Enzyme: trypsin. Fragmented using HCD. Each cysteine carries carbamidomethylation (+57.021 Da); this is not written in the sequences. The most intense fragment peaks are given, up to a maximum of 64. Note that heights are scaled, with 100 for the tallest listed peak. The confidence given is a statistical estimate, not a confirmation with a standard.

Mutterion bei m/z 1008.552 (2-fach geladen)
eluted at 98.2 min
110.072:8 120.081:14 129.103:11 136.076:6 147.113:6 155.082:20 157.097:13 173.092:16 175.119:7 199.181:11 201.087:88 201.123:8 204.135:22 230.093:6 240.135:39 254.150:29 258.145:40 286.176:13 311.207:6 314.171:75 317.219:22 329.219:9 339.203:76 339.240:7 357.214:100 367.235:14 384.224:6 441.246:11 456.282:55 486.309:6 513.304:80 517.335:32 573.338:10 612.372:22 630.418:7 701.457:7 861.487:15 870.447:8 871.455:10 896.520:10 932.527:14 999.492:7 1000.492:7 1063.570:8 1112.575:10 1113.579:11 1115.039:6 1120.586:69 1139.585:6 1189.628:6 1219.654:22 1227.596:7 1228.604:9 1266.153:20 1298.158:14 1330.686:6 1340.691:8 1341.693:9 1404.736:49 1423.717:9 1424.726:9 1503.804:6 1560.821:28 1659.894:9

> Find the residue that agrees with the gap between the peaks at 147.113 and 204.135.
The two peaks differ by 57.022; this matches glycine (G), residue mass 57.021.

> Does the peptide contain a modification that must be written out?
Reportable modification: yes; carbamylation on the N-terminus.

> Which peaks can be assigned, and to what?
147.113 y1 +K, 204.135 y2 +G, 317.219 y3 +L, 517.335 y5 +SI, 630.418 y6 +I, 701.457 y7 +A, 861.487 y8 +C, 932.527 y9 +A, 1063.570 y10 +M, 1120.586 y11 +G, 1219.654 y12 +V, 1404.736 y14 +GQ, 1503.804 y15 +V, 1560.821 y16 +G, 1659.894 y17 +V, 157.097 b1 +(+43.01)-I, 258.145 b2 +T, 357.214 b3 +V, 456.282 b4 +V, 513.304 b5 +G, 612.372 b6 +V, 896.520 b9 +GQV, 1330.686 y13-NH3, 240.135 b2-H2O, 339.203 b3-H2O, 129.103 a1, 329.219 a3, 201.123 internal-TV, 384.224 internal-VGQV

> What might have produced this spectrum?
(+43.01)-ITVVGVGQVGMACAISILGK - near certain

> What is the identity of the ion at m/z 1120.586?
m/z 1120.586 is labelled y11, which refers to the last 11 residues (GMACAISILGK), charge 1+.

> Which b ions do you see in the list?
b1, b2, b3, b4, b5, b6 and b9.

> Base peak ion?
m/z 357.214 is b3: the first 3 residues (ITV), charge 1+.